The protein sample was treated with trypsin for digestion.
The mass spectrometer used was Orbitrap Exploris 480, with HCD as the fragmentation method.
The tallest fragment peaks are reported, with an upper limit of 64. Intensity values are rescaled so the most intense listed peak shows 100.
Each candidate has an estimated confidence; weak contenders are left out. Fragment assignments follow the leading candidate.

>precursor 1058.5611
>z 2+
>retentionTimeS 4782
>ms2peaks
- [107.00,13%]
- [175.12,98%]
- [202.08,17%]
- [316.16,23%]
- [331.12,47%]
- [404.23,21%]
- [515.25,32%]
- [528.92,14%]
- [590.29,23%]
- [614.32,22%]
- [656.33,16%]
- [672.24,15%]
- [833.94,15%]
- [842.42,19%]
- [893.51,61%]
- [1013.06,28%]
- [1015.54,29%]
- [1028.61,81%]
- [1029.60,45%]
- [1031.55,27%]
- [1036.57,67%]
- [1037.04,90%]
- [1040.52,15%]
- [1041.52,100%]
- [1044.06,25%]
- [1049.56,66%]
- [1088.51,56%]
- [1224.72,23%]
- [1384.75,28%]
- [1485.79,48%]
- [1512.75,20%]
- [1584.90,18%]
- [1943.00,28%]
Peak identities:
175.12: y1 +R
1028.61: y10
893.51: y17++
202.08: b2 +SN
331.12: b3 +E
515.25: b5 +LA
614.32: b6 +V
1088.51: b10
316.16: y3-NH3
1224.72: y12-NH3
1384.75: y13-NH3
1485.79: y14-NH3
833.94: b16-H2O++
1049.56: precursor-H2O++
Rank 1: SNELAVTC[Carbamidomethyl]GRPITITAVSAR (prob. 90%)
Calculated mass: 2115.1106 Da | Precursor error: -1.4 ppm | Measured neutral mass: 2115.108 Da | Stretches of unproven order: S1-N2, L4-A5, T7-R10, P11-A19